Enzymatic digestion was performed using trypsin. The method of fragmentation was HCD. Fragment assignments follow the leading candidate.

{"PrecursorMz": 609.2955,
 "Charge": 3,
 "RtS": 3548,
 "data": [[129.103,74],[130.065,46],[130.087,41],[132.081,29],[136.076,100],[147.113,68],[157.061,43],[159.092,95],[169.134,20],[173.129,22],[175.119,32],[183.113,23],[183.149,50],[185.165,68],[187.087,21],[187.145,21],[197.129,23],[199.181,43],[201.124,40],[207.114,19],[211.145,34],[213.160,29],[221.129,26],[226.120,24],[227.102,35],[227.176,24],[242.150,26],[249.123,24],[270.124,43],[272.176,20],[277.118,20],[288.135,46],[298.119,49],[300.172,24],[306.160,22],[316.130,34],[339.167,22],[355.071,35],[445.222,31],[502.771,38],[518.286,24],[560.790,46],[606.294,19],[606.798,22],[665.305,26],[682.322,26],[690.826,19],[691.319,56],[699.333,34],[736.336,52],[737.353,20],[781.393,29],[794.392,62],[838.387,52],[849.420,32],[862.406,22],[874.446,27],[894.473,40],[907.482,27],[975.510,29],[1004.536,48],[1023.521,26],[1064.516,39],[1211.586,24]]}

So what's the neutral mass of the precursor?
It comes to 1824.865 Da, via (m/z − 1.00728) × 3.

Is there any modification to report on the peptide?
Negative.

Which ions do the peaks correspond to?
147.113 → y_1 +K
207.114 → y_3++ +EH
665.305 → y_5 +HD
736.336 → y_6 +A
849.420 → y_7 +I
1064.516 → y_9 +SQ
1211.586 → y_10 +F
606.294 → y_10++
699.333 → y_11++ +W
316.130 → b_2 +EW
129.103 → y_1-H2O
130.087 → y_1-NH3
690.826 → y_11-NH3++
298.119 → b_2-H2O
288.135 → a_2
159.092 → immonium W
606.798 → y_10++ isotope

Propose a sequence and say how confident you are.
EWIWFSQIAHDEHK, very high, 99%

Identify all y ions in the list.
y1, y3, y5, y6, y7, y9, y10 and y11.

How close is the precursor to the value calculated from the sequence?
We calculate m/z 609.2934, so the error is +3.4 ppm.

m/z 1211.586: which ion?
m/z 1211.586 is identified as y_10, representing the last 10 residues (FSQIAHDEHK), charge 1+.